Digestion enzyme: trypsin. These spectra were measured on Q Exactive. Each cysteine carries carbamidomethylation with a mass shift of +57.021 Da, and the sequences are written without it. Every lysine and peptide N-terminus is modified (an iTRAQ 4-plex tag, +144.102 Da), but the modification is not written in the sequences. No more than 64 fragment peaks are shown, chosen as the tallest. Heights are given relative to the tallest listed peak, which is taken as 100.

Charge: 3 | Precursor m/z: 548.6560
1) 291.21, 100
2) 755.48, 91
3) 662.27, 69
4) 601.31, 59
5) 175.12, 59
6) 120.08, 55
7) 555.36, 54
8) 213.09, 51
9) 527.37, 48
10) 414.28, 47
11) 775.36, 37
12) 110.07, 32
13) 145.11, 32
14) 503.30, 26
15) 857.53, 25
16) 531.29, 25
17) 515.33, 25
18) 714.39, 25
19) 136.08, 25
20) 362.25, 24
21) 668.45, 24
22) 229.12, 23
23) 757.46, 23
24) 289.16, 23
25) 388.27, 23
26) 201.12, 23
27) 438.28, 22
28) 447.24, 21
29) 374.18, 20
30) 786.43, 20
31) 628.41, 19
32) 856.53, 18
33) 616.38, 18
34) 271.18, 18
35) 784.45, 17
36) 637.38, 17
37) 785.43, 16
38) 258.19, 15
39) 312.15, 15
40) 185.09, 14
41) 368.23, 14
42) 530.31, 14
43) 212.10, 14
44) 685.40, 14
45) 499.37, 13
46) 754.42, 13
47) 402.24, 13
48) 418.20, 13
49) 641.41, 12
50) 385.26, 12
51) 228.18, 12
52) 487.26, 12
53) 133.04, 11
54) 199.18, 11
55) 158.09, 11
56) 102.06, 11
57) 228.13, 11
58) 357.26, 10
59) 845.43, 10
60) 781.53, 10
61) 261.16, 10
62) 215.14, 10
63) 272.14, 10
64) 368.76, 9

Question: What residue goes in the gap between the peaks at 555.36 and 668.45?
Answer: The difference is 113.09, which corresponds to leucine or isoleucine (L/I), residue mass 113.08.

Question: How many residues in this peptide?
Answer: 14 amino acid residues.

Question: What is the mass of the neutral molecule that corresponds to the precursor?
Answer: The value is 1642.946 Da, the product of (m/z − 1.00728) and 3.

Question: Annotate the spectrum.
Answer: 175.12 (y1 +R), 385.26 (y3 +PL), 555.36 (y5 +GL), 668.45 (y6 +L), 781.53 (y7 +L), 503.30 (b4), 616.38 (b5 +L), 158.09 (y1-17), 271.18 (y2-17), 368.23 (y3-17), 685.40 (b6-18), 845.43 (b7-18), 133.04 (immonium C(cam)), 145.11 (whole tag)

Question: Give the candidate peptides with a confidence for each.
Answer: VSTALSCLLGLPLR
Assignment confidence: confident
Could also be: none in contention

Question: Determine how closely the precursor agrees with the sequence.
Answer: Since the calculated m/z is 548.6593, the error works out to -6.1 ppm.